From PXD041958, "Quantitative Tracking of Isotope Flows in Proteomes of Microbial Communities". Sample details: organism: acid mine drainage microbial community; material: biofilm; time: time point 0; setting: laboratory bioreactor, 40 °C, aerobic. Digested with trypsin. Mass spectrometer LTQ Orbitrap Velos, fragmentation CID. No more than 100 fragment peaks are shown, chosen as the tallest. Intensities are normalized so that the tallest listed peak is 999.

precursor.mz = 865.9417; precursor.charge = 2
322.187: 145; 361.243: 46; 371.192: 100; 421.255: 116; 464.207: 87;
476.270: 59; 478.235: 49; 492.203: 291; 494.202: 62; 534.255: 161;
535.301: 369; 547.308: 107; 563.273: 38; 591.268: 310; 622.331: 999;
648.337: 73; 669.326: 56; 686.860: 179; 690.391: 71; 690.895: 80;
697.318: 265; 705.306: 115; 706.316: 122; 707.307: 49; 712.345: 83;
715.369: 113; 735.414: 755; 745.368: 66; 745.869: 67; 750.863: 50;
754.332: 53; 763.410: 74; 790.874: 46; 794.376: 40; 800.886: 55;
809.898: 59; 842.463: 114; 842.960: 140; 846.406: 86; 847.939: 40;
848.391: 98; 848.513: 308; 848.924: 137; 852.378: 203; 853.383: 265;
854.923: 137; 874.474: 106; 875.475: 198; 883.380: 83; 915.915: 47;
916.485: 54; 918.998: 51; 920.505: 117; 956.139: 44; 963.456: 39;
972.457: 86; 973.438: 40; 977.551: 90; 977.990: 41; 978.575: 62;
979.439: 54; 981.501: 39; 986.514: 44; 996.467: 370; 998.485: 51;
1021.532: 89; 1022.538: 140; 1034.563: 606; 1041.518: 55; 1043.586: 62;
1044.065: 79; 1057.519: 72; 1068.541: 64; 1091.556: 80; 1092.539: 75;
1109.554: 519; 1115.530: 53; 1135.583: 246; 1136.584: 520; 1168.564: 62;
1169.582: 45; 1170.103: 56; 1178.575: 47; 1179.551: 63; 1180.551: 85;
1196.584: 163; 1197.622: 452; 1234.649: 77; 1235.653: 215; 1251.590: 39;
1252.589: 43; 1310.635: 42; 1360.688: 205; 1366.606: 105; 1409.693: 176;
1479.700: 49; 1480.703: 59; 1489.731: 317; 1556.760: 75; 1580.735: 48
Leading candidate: LQEYYGEILSNVFR
Reliability: confident, 99%
Chemical formula: C80H119N19O24
Mass error: +0.8 ppm
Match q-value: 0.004
Precursor neutral mass: 1729.869 Da
Order not shown by the fragments: L1-Q2, G6-E7
Annotation:
322.187: y2
371.192: b3
421.255: y3
534.255: b4
535.301: y4
622.331: y5
669.326: a5
697.318: b5
735.414: y6
745.368: y12(2+)
745.869: y12(2+) M+1
800.886: y13-17(2+)
883.380: b7
979.439: b8-17
996.467: b8
1034.563: y9
1109.554: b9
1178.575: b10-18
1179.551: b10-17
1180.551: b10-17 M+1
1196.584: b10
1197.622: y10
1310.635: b11
1360.688: y11
1409.693: b12
1489.731: y12
1556.760: b13